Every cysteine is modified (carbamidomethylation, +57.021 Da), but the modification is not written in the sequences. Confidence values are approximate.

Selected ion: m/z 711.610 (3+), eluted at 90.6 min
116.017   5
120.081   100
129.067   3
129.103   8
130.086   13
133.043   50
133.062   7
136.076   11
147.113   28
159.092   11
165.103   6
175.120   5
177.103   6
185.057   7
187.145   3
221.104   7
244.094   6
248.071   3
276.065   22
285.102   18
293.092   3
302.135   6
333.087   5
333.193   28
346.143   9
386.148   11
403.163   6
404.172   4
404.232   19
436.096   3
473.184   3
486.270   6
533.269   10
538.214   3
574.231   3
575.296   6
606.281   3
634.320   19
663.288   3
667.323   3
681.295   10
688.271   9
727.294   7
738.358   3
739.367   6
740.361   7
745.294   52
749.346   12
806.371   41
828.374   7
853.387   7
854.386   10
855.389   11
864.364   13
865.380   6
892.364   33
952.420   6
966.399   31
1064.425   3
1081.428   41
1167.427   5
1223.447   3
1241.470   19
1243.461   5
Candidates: {"M(+15.99)HTSTGGGFCDCGDTEAWK": "near certain"}
PTMs: oxidation on M1
Calculated monoisotopic mass: 2131.8034 Da
Intensity explained: 78%
Bonds covered: 16 of 18
From protein: E3 ubiquitin-protein ligase UBR1 (UBR1, Q8IWV7)
Location: 140-158
Measured neutral mass: 2131.808 Da
Annotated peaks: immonium F (120.081) | y1-H2O (129.103) | y1-NH3 (130.086) | immonium C(cam) (133.043) | y1 (147.113) | immonium W (159.092) | b2-CH4SO (221.104) | internal-CD-CO (248.071) | internal-CD (276.065) | b2 (285.102) | internal-TEA (302.135) | internal-DCG (333.087) | y2 (333.193) | b3 (386.148) | y3 (404.232) | internal-CDC (436.096) | b4 (473.184) | y4 (533.269) | b5 (574.231) | y5 (634.320) | b8-CH4SO (681.295) | b7 (688.271) | b8 (745.294) | y6 (749.346) | y7 (806.371) | a9 (864.364) | b9 (892.364) | y8 (966.399) | y9 (1081.428) | b11 (1167.427) | y10-H2O (1223.447) | y10 (1241.470)

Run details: This sample is of Homo sapiens origin. Recorded for this sample: strain: HEK293T; material: cells; method: Q Exactive, data-dependent MS/MS. The sample was digested using trypsin. Fragmentation was carried out by HCD.